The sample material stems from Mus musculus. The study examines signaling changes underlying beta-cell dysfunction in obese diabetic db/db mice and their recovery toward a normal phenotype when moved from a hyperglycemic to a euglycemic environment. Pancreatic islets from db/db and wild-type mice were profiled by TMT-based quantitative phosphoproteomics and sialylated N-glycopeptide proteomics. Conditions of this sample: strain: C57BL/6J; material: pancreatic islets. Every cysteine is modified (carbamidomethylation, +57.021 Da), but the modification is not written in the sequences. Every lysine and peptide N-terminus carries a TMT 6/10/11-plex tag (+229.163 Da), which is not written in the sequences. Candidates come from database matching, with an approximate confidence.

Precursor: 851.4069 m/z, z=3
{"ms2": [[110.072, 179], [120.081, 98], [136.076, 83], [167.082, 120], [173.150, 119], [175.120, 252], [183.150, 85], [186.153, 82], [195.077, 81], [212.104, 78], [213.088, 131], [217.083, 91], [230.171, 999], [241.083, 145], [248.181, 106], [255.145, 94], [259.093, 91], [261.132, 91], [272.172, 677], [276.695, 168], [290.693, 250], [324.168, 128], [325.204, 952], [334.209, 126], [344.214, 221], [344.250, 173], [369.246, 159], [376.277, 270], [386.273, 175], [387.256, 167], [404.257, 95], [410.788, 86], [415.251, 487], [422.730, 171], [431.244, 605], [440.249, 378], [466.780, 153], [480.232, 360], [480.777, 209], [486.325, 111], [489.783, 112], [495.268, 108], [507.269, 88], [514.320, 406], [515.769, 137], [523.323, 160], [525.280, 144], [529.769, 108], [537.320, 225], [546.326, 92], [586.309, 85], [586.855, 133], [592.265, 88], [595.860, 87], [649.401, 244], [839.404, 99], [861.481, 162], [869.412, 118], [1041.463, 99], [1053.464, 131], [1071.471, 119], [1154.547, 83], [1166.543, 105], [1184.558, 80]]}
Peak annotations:
m/z 175.120: y1
m/z 272.172: y2
m/z 386.273: b1
m/z 290.693: b3^2
m/z 480.232: b6^2
m/z 529.769: b7^2
m/z 586.309: b8^2
m/z 255.145: y2-NH3
m/z 525.280: y5-H3PO4
m/z 869.412: y8-H3PO4
m/z 1071.471: y10-H3PO4
m/z 1184.558: y11-H3PO4
m/z 649.401: b4-H3PO4
m/z 325.204: b4-H3PO4^2
m/z 861.481: b6-H3PO4
m/z 431.244: b6-H3PO4^2
m/z 480.777: b7-H3PO4^2
m/z 537.320: b8-H3PO4^2
m/z 586.855: b9-H3PO4^2
m/z 213.088: int. PD
m/z 217.083: int. SE
m/z 230.171: whole tag
Rank 1: RPPS(+79.97)PDVIVLSDSEQPSS(+79.97)PR
Confidence: probable, 90%
Runners-up: RPPS(+79.97)PDVIVLSDSEQPS(+79.97)SPR [outside chance, 10%]
Positional isomers that this scan does not fully resolve.
Calculated monoisotopic mass: 2551.1924 Da
Bonds covered: 7 of 19
From protein: Transcriptional repressor p66 alpha (Gatad2a, Q8CHY6)
Location: 93-112